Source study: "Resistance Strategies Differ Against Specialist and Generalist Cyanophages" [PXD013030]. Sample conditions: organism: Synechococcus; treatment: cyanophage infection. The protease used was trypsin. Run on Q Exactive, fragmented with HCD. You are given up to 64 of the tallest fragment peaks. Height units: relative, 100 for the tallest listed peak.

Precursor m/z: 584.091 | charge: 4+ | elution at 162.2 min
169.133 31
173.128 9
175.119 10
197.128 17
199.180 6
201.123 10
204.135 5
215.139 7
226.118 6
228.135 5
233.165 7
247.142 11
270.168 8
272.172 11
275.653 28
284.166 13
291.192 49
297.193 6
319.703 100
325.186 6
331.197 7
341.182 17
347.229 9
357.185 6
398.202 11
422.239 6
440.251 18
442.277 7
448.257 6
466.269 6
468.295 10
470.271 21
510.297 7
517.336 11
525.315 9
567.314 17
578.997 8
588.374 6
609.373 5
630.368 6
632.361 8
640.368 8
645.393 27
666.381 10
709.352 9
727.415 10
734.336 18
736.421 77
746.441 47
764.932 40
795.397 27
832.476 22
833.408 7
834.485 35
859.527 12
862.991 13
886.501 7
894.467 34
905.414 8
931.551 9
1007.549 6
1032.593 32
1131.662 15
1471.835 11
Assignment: [Carbamidomethyl]-IGKNPVPVPDKVTVSLDGLTVK 65%
Annotated peaks: {"b2": 228.135, "b5-NH3++": 275.653, "b5++": 284.166, "b6-NH3++": 325.186, "PDK internal": 341.182, "y3": 347.229, "VPDK internal": 440.251, "a4": 442.277, "b4": 470.271, "y5": 517.336, "y6": 632.361, "PDKVTV internal": 640.368, "y14-H2O++": 727.415, "y14++": 736.421, "y8": 832.476, "y16++": 834.485, "y9": 931.551, "y10": 1032.593, "y11": 1131.662, "y14": 1471.835}